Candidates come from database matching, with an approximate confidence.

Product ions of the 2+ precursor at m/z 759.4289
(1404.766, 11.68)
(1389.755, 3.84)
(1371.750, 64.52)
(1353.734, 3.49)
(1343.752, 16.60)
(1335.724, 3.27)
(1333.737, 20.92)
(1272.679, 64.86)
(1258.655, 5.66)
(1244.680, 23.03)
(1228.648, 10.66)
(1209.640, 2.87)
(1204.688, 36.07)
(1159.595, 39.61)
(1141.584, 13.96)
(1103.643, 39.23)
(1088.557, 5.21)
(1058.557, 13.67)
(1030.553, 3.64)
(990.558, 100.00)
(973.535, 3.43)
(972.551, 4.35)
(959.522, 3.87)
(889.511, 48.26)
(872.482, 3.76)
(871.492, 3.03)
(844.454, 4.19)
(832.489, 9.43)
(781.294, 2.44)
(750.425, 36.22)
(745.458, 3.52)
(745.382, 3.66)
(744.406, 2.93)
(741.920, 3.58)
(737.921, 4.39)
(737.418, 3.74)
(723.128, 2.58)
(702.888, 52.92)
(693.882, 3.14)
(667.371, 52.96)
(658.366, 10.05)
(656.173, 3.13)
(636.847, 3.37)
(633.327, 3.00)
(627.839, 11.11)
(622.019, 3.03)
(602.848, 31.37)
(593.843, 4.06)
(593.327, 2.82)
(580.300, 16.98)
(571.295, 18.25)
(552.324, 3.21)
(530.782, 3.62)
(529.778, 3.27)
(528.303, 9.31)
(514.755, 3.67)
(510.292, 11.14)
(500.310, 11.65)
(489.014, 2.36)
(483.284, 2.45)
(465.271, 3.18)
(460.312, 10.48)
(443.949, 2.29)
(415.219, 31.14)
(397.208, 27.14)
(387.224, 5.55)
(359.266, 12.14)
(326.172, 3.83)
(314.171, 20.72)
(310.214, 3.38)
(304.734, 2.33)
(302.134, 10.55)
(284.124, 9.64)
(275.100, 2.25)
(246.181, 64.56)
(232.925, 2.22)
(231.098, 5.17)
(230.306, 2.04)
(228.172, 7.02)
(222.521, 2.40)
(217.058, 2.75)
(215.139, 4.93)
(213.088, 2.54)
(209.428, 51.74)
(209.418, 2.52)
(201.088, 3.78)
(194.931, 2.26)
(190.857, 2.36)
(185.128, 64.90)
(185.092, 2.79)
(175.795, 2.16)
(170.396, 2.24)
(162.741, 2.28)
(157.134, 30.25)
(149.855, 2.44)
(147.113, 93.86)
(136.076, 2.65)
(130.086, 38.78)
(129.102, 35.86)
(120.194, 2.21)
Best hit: IAETLTGSRETIVK, high, 99%
Precursor error: -1.9 ppm; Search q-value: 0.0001; Source protein: Allophycocyanin alpha chain (apcA, Q01951); Organism: Synechocystis sp.; Residues the ladder does not order: R9-E10
Identified fragments:
990.56	y9
147.11	y1
185.13	b2
1272.68	b12
246.18	y2
1371.75	b13
667.37	y12^2+
702.89	y13^2+
889.51	y8
1159.60	b11
1103.64	y10
130.09	y1-NH3
750.43	prec-H2O^2+
1204.69	y11
129.10	y1-H2O
602.85	y11^2+
415.22	b4
157.13	a2
397.21	b4-H2O
1244.68	a12
1333.74	y12
314.17	b3
571.30	b11-H2O^2+
580.30	b11^2+
1343.75	a13
1141.58	b11-H2O
1058.56	b10
359.27	y3
1404.77	y13
500.31	a5
510.29	b5-H2O
627.84	b12-H2O^2+
302.13	int AET
460.31	y4
658.37	y12-H2O^2+
284.12	int AET-H2O
832.49	y7
528.30	b5
228.17	y2-H2O
387.22	a4
231.10	int ET
215.14	int TL
972.55	y9-H2O
593.84	y11-H2O^2+
201.09	int AE
872.48	y8-NH3
1030.55	a10
745.46	y6
1353.73	b13-H2O
973.54	y9-NH3
636.85	b12^2+
529.78	b10^2+
552.32	y10^2+
693.88	y13-H2O^2+
871.49	y8-H2O
213.09	int ET-H2O

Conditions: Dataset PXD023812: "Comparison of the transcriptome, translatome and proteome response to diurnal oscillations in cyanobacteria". Taxonomy: Synechocystis sp. PCC 6803 substr. GT-I. Recorded for this sample: strain: PCC 6803 substrain GT-I; material: cells; medium: BG-11; setting: turbidostat photobioreactor, artificial day-night light regime, 7% CO2. The digest was prepared with trypsin. Peptides were fragmented with HCD and the spectra were recorded on Q Exactive HF.